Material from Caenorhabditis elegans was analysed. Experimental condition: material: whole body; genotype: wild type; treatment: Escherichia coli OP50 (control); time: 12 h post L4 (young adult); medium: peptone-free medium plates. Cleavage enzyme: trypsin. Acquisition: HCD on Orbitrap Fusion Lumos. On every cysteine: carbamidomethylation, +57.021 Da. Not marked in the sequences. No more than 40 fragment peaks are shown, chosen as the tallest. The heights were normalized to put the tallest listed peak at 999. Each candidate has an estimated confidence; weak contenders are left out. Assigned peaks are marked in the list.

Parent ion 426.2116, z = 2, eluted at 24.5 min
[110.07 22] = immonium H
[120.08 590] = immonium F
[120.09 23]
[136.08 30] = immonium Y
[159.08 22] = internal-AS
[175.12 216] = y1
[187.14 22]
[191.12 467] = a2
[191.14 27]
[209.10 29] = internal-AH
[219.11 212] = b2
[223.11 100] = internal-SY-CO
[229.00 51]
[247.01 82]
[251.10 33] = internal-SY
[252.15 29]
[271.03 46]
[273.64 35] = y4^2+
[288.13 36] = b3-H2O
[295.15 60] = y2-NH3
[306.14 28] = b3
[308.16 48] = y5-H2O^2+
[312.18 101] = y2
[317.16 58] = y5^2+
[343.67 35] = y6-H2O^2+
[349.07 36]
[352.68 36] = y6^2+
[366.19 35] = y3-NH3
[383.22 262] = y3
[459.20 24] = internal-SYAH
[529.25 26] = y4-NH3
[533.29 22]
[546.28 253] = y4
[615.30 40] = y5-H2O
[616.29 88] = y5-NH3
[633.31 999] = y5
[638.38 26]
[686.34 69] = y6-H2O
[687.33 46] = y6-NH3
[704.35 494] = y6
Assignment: FASYAHR
Confidence in the match: 0.99
PTMs: none
Molecular formula: C39H54N12O10
Monoisotopic mass: 850.4086 Da
Mass error: +0.1 ppm
Bonds covered: 6 of 6
Residues the ladder does not order: none